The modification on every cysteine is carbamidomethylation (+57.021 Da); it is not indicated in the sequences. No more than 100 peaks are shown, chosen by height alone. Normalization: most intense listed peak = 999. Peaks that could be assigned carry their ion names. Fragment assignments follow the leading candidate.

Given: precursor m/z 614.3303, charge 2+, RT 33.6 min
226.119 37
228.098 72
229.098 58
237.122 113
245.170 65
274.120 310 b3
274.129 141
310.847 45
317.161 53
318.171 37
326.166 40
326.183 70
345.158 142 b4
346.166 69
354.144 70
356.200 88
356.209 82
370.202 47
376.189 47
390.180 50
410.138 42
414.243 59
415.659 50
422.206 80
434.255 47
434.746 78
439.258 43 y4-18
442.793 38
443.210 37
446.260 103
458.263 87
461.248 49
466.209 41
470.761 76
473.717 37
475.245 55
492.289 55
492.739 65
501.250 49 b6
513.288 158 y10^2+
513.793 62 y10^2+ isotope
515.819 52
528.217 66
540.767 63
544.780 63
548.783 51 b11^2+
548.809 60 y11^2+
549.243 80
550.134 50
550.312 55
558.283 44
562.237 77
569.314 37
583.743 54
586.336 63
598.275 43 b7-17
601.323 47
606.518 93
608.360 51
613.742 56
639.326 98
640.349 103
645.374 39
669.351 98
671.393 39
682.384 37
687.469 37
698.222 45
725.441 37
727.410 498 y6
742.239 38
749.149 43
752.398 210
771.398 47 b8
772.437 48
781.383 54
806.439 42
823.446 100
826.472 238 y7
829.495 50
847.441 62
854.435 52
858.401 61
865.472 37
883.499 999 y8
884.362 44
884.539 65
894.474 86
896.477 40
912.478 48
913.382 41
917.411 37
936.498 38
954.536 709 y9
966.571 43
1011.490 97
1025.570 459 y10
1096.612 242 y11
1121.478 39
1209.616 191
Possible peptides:
1. MAAAGVNRPDLL [high]
Elemental formula: C52H90N16O16S | Calculated monoisotopic mass: 1226.6441 Da | Mass error: +1.6 ppm | Explained intensity: 44% | Bond coverage: 8 of 11 | Neutral mass: 1226.646 Da | Cleavage: one end was not made by the enzyme | Residues whose order the peaks leave open: N7-R8, P9-L11

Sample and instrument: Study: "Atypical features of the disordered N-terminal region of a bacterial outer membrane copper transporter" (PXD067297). Sample source (organism): Caulobacter vibrioides NA1000. Recorded for this sample: strain: NA1000; medium: PYE. The protease here was trypsin. The experiment used timsTOF Pro as its mass spectrometer.